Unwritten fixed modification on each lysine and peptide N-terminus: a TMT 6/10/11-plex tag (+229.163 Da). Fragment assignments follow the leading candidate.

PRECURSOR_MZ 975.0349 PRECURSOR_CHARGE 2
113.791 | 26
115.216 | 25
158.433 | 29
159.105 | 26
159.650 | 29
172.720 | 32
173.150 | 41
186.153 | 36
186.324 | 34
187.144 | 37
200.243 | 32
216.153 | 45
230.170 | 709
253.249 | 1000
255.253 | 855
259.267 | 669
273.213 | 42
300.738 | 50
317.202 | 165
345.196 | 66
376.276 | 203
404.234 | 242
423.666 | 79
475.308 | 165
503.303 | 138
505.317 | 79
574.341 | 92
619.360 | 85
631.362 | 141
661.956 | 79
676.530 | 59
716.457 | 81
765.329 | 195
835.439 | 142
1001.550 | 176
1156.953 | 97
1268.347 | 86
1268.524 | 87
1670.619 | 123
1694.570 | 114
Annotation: 376.276 [y1] | 505.317 [y2] | 619.360 [y3] | 835.439 [y5] | 317.202 [b1] | 404.234 [b2] | 503.303 [b3] | 574.341 [b4] | 631.362 [b5] | 1001.550 [b8] | 475.308 [a3] | 230.170 [cleaved tag]
Call: SSVAGLEQISENEK
P(correct): 0.99
Theoretical neutral mass: 1948.0519 Da | Intensity explained: 36% | Cleavages seen: 10 of 13 | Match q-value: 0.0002 | Protein match: UTP--glucose-1-phosphate uridylyltransferase (KIW84_021447, A0A9D4Y9Y0) | Protein's organism: Pisum sativum | Stretches of unproven order: L6-Q8, S10-E11

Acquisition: Sample source (organism): Lathyrus oleraceus subsp. oleraceus. Sample conditions: material: seed protein isolate. Protease: trypsin. The experiment used Q Exactive as its mass spectrometer.